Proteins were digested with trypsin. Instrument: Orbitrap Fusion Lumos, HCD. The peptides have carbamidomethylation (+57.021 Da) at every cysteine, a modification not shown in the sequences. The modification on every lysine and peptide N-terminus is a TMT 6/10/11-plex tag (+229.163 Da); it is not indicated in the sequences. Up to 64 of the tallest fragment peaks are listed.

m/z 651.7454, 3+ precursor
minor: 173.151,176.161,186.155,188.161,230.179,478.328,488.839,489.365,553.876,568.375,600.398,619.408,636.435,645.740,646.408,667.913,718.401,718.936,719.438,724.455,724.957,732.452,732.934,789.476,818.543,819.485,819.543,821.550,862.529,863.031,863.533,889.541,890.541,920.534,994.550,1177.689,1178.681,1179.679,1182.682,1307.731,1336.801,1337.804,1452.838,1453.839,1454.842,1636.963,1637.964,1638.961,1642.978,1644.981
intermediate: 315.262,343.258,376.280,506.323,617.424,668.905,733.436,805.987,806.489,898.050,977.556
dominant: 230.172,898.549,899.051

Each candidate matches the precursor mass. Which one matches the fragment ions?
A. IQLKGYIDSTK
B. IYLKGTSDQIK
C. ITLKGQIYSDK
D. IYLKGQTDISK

Which one? B, IYLKGTSDQIK.

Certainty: confident
Annotation: 230.172 (tag ion), 315.262 (a1), 343.258 (b1), 376.280 (y1), 478.328 (a2), 488.839 (b4++), 489.365 (y2), 506.323 (b2), 600.398 (y3-NH3), 617.424 (y3), 619.408 (b3), 645.740 (parent-H2O+++), 667.913 (y8++), 668.905 (b8++), 724.455 (y9++), 724.957 (y9++ M+1), 732.452 (y4), 732.934 (b9++), 733.436 (b9++ M+1), 789.476 (b10++), 805.987 (y10++), 806.489 (y10++ M+1), 819.485 (y5), 920.534 (y6), 977.556 (y7), 1336.801 (b8), 1337.804 (b8 M+1)